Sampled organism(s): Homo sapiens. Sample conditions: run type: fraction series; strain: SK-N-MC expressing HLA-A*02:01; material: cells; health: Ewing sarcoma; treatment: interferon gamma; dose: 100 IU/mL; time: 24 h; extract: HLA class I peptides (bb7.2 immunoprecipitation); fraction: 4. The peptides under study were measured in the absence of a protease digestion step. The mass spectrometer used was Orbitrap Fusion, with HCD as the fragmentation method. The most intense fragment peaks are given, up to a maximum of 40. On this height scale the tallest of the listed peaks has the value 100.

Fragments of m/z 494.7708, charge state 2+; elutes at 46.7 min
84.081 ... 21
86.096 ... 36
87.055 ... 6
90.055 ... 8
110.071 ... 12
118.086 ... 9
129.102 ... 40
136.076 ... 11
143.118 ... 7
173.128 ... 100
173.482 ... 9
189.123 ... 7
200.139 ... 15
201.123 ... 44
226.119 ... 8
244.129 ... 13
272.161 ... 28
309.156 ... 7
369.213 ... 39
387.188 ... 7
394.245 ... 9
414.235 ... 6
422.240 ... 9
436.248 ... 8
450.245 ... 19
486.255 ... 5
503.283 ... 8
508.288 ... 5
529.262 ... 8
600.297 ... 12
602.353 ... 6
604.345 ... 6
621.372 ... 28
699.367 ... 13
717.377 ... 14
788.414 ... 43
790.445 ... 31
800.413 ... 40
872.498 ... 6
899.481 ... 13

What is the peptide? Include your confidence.
SLADVDKAVA
Assignment confidence: 99%
Competing matches: none

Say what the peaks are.
y1 at 90.055, y2 at 189.123, y5 at 503.283, y6 at 602.353, y7 at 717.377, y8 at 788.414, b2 at 201.123, b3 at 272.161, b4 at 387.188, b5 at 486.255, b8 at 800.413, b9 at 899.481, b9 2+ at 450.245, y7-H2O at 699.367, a2 at 173.128, internal KA at 200.139, internal DK at 244.129, internal VDKA at 414.235, K-NH3 immonium at 84.081, L/I immonium at 86.096

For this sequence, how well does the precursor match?
The deviation from the calculated m/z of 494.7691 is +3.4 ppm.

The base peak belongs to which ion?
mz=173.128; ion=a2; description=the first 2 residues (SL), charge 1+, minus CO

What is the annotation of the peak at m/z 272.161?
The peak at m/z 272.161 is assigned to b3, which represents the first 3 residues (SLA), charge 1+.